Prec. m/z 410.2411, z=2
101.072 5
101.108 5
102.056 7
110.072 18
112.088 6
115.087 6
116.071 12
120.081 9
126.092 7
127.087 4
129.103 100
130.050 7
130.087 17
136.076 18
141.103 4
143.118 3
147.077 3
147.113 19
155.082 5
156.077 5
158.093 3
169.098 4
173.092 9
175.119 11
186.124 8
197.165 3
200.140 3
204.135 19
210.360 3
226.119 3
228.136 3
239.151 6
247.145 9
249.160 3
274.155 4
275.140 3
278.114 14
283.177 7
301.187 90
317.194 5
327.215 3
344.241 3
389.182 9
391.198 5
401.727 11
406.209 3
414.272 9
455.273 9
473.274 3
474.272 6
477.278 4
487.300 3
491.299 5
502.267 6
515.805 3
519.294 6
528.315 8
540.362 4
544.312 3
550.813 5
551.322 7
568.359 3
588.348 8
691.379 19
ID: KYNLPGK (99%)
Formula: C38H62N10O10
Matched intensity: 65%
Cleavages seen: 6 of 6
Neutral mass: 818.468 Da
Assigned peaks: 147.113 -> y1, 204.135 -> y2, 301.187 -> y3, 414.272 -> y4, 528.315 -> y5, 691.379 -> y6, 406.209 -> b3, 519.294 -> b4, 129.103 -> y1-H2O, 130.087 -> y1-NH3, 186.124 -> y2-H2O, 283.177 -> y3-H2O, 274.155 -> b2-H2O, 275.140 -> b2-NH3, 389.182 -> b3-NH3, 502.267 -> b4-NH3, 101.108 -> a1, 491.299 -> a4, 401.727 -> parent-NH3(2+), 127.087 -> int. PG-CO, 155.082 -> int. PG, 200.140 -> int. NL-CO, 228.136 -> int. NL, 278.114 -> int. YN, 391.198 -> int. YNL, 136.076 -> imm Y

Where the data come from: The sample was obtained from Macrostomum lignano. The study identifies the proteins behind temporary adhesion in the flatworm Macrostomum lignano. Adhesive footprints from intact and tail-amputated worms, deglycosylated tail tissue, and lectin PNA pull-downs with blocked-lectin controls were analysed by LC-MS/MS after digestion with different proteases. The sample: strain: DV1; material: tail tissue; extract: deglycosylated. Peptides were produced with Lys-N as the protease. Acquisition: HCD on Q Exactive.